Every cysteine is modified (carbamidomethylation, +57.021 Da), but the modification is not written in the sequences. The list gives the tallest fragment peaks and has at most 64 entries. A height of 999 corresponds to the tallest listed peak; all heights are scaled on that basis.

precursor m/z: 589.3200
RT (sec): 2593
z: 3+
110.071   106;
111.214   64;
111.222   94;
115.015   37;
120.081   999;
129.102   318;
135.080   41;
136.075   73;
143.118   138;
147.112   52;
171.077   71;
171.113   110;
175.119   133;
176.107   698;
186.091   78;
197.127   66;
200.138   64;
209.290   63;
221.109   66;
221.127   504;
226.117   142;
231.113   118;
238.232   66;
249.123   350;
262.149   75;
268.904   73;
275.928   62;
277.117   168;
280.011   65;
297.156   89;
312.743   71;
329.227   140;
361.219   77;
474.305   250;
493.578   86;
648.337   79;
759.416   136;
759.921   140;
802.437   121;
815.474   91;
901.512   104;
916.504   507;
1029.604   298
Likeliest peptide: FTSSADKLTNLNLVSR [confident, 99%]
Theoretical neutral mass: 1764.9370 Da
Precursor error: +0.7 ppm
Share of listed intensity explained: 45%
Bond coverage: 7 of 15
Taxon: Homo sapiens
Order not fixed by the main ion series: F1-T2, S3-K7, L8-T9, N10-N12
Labelled peaks: Imm-F = 120.081 | y1 = 175.119 | a2 = 221.127 | b2-H2O = 231.113 | b2 = 249.123 | y2 = 262.149 | y3 = 361.219 | y4 = 474.305 | y14²⁺ = 759.416 | y14²⁺ M+1 = 759.921 | y7 = 815.474 | y9 = 1029.604

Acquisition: Sample origin: Homo sapiens. How were the ions fragmented? By HCD.